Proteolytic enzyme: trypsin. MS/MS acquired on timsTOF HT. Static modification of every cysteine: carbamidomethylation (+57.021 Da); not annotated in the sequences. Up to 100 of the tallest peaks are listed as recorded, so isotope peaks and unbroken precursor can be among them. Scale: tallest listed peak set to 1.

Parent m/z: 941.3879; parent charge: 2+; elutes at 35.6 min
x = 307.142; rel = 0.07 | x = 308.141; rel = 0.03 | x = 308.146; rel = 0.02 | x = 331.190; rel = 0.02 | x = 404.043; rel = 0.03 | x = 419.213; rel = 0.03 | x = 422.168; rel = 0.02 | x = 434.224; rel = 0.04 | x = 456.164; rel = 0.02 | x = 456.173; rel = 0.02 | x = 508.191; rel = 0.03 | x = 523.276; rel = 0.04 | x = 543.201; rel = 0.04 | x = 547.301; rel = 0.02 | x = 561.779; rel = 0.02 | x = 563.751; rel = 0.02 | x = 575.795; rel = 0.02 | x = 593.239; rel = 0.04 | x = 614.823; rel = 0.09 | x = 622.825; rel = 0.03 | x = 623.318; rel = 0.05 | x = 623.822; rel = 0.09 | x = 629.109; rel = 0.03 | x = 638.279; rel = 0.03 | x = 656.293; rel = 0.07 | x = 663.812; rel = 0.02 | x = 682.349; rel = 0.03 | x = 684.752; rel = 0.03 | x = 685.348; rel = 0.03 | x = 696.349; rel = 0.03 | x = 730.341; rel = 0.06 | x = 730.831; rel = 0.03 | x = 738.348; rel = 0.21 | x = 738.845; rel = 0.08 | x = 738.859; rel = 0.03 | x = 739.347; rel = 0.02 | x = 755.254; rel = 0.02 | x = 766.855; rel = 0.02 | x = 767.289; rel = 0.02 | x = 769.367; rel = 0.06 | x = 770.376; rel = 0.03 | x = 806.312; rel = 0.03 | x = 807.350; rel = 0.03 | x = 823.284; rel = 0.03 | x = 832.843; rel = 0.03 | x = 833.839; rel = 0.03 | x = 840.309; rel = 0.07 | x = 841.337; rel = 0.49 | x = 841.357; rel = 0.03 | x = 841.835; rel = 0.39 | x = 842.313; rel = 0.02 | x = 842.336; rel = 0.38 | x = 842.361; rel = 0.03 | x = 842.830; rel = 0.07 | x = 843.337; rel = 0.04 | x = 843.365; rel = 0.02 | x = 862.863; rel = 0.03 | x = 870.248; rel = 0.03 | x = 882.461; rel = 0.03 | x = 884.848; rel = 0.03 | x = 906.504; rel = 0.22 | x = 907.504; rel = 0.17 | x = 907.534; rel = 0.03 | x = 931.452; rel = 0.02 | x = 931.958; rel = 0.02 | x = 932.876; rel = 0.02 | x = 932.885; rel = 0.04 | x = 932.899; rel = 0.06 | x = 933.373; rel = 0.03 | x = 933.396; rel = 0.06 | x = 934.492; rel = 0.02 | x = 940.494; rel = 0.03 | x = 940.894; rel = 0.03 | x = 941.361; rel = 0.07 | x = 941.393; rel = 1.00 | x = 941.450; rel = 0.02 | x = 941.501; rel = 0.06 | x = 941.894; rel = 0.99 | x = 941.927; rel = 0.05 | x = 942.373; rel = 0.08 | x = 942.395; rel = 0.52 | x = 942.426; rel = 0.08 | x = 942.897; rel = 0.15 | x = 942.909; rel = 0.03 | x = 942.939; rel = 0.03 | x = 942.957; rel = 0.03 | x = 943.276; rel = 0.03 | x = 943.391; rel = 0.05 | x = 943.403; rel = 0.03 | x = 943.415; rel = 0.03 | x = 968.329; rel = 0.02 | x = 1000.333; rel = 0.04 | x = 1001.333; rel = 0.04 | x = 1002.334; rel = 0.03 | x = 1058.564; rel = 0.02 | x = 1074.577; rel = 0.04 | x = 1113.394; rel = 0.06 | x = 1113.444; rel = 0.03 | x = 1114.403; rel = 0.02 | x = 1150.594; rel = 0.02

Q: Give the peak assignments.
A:
| m/z | ion |
|---|---|
| 307.142 | y2 |
| 308.146 | y2 iso1 |
| 422.168 | y3 |
| 456.173 | internal-PNED |
| 593.239 | y5 |
| 638.279 | b6-H2O |
| 656.293 | b6 |
| 769.367 | b7 |
| 770.376 | b7 iso1 |
| 823.284 | y7-NH3 |
| 840.309 | y7 |
| 841.337 | y14^2 |
| 841.835 | y14^2 iso1 |
| 842.336 | y14^2 iso2 |
| 842.830 | y14^2 iso3 |
| 882.461 | b8 |
| 884.848 | y15^2 |
| 932.876 | parent-NH3^2 |
| 933.373 | parent-NH3^2 iso1 |
| 941.393 | parent^2 |
| 941.894 | parent^2 iso1 |
| 942.395 | parent^2 iso2 |
| 942.897 | parent^2 iso3 |
| 1000.333 | y8 |
| 1001.333 | y8 iso1 |
| 1002.334 | y8 iso2 |
| 1113.394 | y9 |
| 1114.403 | y9 iso1 |

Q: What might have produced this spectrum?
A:
  LSPNEDILCSCGNDCK | 99%

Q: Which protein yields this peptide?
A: WD40 repeat domain-containing protein (NEF87_000171, A0ABY6HK42), residues 220 to 235.

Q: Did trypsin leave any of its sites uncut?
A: Zero missed sites.